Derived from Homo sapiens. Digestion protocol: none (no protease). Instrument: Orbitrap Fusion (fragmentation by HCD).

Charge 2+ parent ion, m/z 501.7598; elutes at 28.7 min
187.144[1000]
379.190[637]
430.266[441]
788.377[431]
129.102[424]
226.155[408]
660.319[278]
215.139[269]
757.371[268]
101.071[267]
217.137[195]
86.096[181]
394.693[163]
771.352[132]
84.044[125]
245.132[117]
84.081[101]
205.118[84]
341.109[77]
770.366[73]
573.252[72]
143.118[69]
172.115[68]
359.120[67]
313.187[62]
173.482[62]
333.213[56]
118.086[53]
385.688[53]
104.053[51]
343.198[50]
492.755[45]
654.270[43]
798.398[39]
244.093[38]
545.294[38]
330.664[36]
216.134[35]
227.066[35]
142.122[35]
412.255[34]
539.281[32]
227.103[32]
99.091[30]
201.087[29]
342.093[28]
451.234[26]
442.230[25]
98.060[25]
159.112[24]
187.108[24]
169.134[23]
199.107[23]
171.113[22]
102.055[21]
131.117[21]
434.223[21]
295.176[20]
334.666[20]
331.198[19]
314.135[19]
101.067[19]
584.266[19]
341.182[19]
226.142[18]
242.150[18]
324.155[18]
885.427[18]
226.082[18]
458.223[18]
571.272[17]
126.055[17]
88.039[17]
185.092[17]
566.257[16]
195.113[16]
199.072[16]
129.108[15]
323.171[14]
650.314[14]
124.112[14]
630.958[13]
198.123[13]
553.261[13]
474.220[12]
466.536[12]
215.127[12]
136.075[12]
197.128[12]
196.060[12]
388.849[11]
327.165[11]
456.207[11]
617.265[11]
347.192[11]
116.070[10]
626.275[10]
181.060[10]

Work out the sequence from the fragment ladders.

The neutral mass is 1001.505 Da for the 2+ precursor at m/z 501.7598.

We read the y series from the C-terminus, starting from water plus a proton (19.018):
y1 118.086: +99.068 = V
y2 205.118: +87.032 = S
y3 333.213: +128.095 = K
y4 430.266: +97.053 = P
y5 545.294: +115.028 = D
y6 660.319: +115.025 = D
y7 788.377: +128.058 = Q
From the last y ion to the intact peptide (MH+): 214.14 = a gap (could be L/I + T, in either order)

b-ion series, N-terminus onward, starting at 1.007 (a proton):
b2 215.139: +214.132 = a gap (could be L/I + T, in either order)
b3 343.198: +128.059 = Q
b4 458.223: +115.025 = D
b5 573.252: +115.029 = D
b7 798.398: +225.146 = a gap (could be K + P, in either order)
b8 885.427: +87.029 = S
From the end of the b ladder to the whole peptide (MH+, less water): 99.07 = V

Partial sequence: {214.132}QDDPKSV.

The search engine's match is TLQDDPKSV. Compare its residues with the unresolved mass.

Gap 214.132 -> TL (214.132)
Its calculated mass is 1001.503 Da, and the precursor gives 1001.505.

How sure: very high
Peak identities: 84.044 is Q-NH3 immonium, 84.081 is K-NH3 immonium, 86.096 is L/I immonium, 88.039 is D immonium, 101.071 is Q immonium, 118.086 is y_1, 187.108 is y_2-H2O, 187.144 is a_2, 197.128 is b_2-H2O, 198.123 is internal KS-H2O, 205.118 is y_2, 215.139 is b_2, 216.134 is internal KS, 226.155 is internal PK, 242.150 is internal LQ, 244.093 is internal QD, 295.176 is internal PKS-H2O, 313.187 is internal PKS, 330.664 is y_6^2+, 333.213 is y_3, 341.182 is internal DPK, 343.198 is b_3, 359.120 is internal QDD, 385.688 is y_7-H2O^2+, 394.693 is y_7^2+, 412.255 is y_4-H2O, 430.266 is y_4, 442.230 is y_8-H2O^2+, 451.234 is y_8^2+, 456.207 is internal DDPK, 458.223 is b_4, 492.755 is prec-H2O^2+, 545.294 is y_5, 573.252 is b_5, 660.319 is y_6, 770.366 is y_7-H2O, 771.352 is y_7-NH3, 788.377 is y_7, 798.398 is b_7, 885.427 is b_8